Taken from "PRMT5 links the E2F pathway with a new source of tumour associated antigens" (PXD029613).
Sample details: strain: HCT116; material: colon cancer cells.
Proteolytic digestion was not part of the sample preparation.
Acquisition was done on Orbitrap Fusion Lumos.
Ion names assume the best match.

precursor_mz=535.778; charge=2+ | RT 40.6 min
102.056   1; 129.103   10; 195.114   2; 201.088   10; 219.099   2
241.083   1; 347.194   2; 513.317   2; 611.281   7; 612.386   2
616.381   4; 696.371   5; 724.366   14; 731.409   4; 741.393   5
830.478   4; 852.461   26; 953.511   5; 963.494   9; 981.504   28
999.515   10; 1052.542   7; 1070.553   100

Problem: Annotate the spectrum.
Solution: {"y2 +EA": 219.10, "y3 +K": 347.19, "y5 +RI": 616.38, "y6 +D": 731.41, "y7 +V": 830.48, "b2 +(pyro)-QE": 241.08, "b5 +VDR": 611.28, "b6 +I": 724.37, "b7 +K": 852.46, "b8 +E": 981.50, "y2-H2O": 201.09, "b8-H2O": 963.49, "a6": 696.37, "a8": 953.51, "precursor": 1070.55, "int(DRIK)": 513.32, "immonium E": 102.06}

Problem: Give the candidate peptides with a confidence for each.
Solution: (pyro)-QEVDRIKEA, high

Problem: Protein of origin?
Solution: Kinesin-1 heavy chain (KIF5B, P33176), residues 897 to 905; number of other genes with the same peptide: 2.